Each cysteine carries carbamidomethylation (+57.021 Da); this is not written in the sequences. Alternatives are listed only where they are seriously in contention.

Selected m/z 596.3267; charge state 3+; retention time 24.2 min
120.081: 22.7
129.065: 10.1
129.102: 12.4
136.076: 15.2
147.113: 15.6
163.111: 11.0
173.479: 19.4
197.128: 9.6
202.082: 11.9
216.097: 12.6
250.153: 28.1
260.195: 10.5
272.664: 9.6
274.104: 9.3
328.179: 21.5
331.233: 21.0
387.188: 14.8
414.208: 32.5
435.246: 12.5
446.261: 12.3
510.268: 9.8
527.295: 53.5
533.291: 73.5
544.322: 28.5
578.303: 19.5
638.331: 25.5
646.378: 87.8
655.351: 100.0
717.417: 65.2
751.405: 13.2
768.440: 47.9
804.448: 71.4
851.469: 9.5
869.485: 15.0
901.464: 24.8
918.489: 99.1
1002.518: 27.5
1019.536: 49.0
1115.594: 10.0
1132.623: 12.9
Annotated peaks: [(147.113, "y1"), (260.195, "y2"), (331.233, "y3"), (446.261, "y4"), (533.291, "y5"), (646.378, "y6"), (717.417, "y7"), (804.448, "y8"), (918.489, "y9"), (1019.536, "y10"), (510.268, "y10++"), (1132.623, "y11"), (414.208, "b3"), (527.295, "b4"), (655.351, "b5"), (328.179, "b5++"), (768.440, "b6"), (869.485, "b7"), (435.246, "b7++"), (129.102, "y1-H2O"), (901.464, "y9-NH3"), (1002.518, "y10-NH3"), (1115.594, "y11-NH3"), (638.331, "b5-NH3"), (751.405, "b6-NH3"), (851.469, "b7-H2O"), (202.082, "NS internal"), (216.097, "TN internal"), (274.104, "SDA internal"), (387.188, "AISD internal")]
Shortlist:
- K[GG]GNIQLTNSAISDALK	confident
Modifications: a diglycine remnant of ubiquitin on K1 | Elemental formula: C75H131N23O27 | Calculated monoisotopic mass: 1785.9585 Da | Precursor mass error: -0.1 ppm | Bond coverage: 13 of 15 | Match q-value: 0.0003 | Protein match: Interferon-inducible GTPase 1 (Iigp1, Q9QZ85) | Protein positions: 48-63 | Taxon: Mus musculus

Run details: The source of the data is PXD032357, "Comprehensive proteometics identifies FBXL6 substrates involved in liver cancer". The sample comes from Mus musculus. Cleavage enzyme: trypsin. Fragmentation: HCD; instrument: Orbitrap Fusion.